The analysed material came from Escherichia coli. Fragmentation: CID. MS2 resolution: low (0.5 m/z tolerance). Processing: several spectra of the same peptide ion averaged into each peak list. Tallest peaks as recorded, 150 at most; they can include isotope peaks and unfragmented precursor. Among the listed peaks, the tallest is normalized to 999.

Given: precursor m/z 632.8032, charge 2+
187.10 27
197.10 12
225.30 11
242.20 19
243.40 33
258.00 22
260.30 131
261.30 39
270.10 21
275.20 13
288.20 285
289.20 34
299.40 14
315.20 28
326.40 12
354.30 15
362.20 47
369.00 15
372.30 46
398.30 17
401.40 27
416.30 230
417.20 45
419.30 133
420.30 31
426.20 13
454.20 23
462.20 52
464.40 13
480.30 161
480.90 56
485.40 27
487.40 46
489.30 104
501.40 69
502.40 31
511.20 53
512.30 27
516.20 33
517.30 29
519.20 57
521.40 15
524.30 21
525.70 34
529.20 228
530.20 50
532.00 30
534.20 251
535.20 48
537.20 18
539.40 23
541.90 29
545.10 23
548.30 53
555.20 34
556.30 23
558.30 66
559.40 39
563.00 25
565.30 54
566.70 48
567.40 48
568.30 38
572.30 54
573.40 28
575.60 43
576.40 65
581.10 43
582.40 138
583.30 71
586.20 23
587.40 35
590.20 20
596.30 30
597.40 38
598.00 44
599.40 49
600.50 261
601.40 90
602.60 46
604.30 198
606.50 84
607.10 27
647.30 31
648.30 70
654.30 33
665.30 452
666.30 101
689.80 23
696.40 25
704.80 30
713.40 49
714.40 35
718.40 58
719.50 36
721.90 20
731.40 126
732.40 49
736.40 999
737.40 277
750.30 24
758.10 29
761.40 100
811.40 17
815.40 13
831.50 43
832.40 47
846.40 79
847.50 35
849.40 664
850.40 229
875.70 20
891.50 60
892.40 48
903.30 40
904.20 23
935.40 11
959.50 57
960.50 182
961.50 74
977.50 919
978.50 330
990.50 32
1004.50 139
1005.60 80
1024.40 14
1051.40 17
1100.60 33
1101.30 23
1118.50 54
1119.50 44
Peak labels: 275.20 y2 | 362.20 y3 | 419.30 y4 | 534.20 y5 | 665.30 y6 | 736.40 y7 | 849.40 y8 | 977.50 y9 | 489.30 y9²⁺ | 288.20 b2 | 416.30 b3 | 529.20 b4 | 600.50 b5 | 731.40 b6 | 846.40 b7 | 990.50 b9 | 1118.50 b10 | 647.30 y6-H2O | 648.30 y6-NH3 | 718.40 y7-H2O | 832.40 y8-NH3 | 959.50 y9-H2O | 960.50 y9-NH3 | 480.30 y9-H2O²⁺ | 270.10 b2-H2O | 713.40 b6-H2O | 1100.60 b10-H2O | 260.30 a2 | 501.40 a4 | 582.40 y10²⁺ or b5-H2O | 417.20 b3 13C | 420.30 y4 13C | 530.20 b4 13C | 535.20 y5 13C | 601.40 b5 13C | 666.30 y6 13C | 732.40 b6 13C | 737.40 y7 13C | 847.50 b7 13C | 850.40 y8 13C | 961.50 y9-NH3 13C | 978.50 y9 13C | 1119.50 b10 13C
Possible identities:
* TWQIAMDGSQK [secure, 99%]
Modified residues: none; Chemical formula: C54H85N15O18S; Matched intensity: 69%; Bonds covered: 9 of 10; Order taken from the database: T1-W2